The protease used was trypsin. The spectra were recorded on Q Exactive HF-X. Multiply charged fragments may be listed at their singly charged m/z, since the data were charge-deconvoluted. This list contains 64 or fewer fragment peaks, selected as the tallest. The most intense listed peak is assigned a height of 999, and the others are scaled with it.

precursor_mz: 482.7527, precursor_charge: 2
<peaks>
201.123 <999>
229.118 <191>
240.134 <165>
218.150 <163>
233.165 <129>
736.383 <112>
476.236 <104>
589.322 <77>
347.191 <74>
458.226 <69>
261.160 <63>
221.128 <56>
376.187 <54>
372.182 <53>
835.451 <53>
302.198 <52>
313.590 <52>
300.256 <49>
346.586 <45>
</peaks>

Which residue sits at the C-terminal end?
Alanine (A).

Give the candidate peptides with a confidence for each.
DLFIEEKA (confidence 99%)

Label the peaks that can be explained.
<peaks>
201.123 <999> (a2)
229.118 <191> (b2)
240.134 <165> (?)
218.150 <163> (y2)
233.165 <129> (internal-LF-CO)
736.383 <112> (y6)
476.236 <104> (y4)
589.322 <77> (y5)
347.191 <74> (y3)
458.226 <69> (y4-H2O)
261.160 <63> (internal-LF)
221.128 <56> (?)
376.187 <54> (b3)
372.182 <53> (?)
835.451 <53> (?)
302.198 <52> (?)
313.590 <52> (?)
300.256 <49> (?)
346.586 <45> (?)
</peaks>